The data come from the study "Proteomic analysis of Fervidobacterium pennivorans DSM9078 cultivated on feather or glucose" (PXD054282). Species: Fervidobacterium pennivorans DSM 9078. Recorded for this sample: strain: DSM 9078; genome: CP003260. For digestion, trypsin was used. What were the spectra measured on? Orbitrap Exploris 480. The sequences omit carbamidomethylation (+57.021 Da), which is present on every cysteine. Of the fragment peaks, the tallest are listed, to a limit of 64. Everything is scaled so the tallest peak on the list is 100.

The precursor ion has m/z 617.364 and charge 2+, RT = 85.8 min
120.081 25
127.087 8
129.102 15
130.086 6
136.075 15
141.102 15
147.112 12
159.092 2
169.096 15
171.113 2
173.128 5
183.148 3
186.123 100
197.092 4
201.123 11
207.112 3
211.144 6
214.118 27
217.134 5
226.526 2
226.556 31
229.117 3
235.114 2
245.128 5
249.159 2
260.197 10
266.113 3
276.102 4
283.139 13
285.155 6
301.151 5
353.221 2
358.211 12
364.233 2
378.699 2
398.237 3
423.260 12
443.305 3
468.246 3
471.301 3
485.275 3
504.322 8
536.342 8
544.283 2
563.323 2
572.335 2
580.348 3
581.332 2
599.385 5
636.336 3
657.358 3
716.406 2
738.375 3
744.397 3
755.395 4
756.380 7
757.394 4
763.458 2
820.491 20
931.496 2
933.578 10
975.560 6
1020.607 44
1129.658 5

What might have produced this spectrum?
1) NVSLGNLLYLK [99%]

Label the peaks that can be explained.
186.123 [a2+], 1020.607 [y9+], 214.118 [b2+], 820.491 [y7+], 136.075 [immonium Y], 129.102 [y1-H2O+], 283.139 [b3-H2O+], 147.112 [y1+], 423.260 [y3+], 201.123 [int. SL], 260.197 [y2+], 933.578 [y8+], 536.342 [y4+], 130.086 [y1-NH3+], 285.155 [int. LGN], 173.128 [int. SL-CO], 301.151 [b3+], 197.092 [b2-NH3+], 398.237 [int. LGNL], 171.113 [int. LG]

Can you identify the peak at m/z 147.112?
m/z: 147.112 | Ion: y1+ | Description: the last residue (K), charge 1+

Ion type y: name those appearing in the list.
y1, y2, y3, y4, y7, y8 and y9.